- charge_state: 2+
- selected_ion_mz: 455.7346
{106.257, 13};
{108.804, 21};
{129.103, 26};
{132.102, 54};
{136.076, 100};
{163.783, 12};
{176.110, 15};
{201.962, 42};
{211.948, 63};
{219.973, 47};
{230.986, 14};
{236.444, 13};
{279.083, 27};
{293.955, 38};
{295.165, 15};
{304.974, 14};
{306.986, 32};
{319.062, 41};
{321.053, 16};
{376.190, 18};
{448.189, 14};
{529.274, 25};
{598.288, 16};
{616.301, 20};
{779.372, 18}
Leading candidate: RKEDSYL (fairly high, 95%)
PTMs: none
Elemental formula: C39H63N11O14
Calculated monoisotopic mass: 909.4556 Da
Error: -1.0 ppm
Bond coverage: 3 of 6
Taxon: Bacillus subtilis
Measured neutral mass: 909.455 Da
Fragment assignments: y1 132.102 | Imm-Y 136.076 | y2 295.165 | b4 529.274 | b5-H2O 598.288 | b5 616.301 | b6 779.372

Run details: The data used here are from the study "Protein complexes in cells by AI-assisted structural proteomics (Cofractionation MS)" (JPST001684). organism=Bacillus subtilis subsp. subtilis str. 168. The peptides come from proteins digested with trypsin. Data were collected on Q Exactive.